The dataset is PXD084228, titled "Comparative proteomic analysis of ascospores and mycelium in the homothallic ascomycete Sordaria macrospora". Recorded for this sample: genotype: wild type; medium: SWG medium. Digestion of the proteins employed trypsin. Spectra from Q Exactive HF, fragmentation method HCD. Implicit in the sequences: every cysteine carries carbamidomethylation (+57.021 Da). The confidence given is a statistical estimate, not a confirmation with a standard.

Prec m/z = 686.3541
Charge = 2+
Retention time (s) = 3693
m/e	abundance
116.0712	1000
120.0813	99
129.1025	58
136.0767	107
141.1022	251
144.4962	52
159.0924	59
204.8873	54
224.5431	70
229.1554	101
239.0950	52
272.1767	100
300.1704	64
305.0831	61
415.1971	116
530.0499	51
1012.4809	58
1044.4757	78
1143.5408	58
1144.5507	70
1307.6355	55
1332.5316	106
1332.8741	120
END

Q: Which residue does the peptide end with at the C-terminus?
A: Proline, P.

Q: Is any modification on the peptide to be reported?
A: Nope.

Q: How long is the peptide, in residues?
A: It contains 11 residues.

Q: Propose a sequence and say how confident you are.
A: IWDWKGEEVLP (0.99)

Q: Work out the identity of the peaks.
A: 116.07 (y1), 159.09 (immonium W), 229.16 (y2), 272.18 (a2), 300.17 (b2), 415.20 (b3), 1044.48 (b8), 1143.54 (b9), 1144.55 (b9 13C)

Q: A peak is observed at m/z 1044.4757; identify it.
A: Assignment for m/z 1044.4757: b8, i.e. the first 8 residues (IWDWKGEE), charge 1+.

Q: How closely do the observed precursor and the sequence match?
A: Error +4.8 ppm vs. calculated m/z 686.3508.

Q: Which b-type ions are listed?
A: b2, b3, b8 and b9.

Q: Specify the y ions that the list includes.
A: y1 and y2.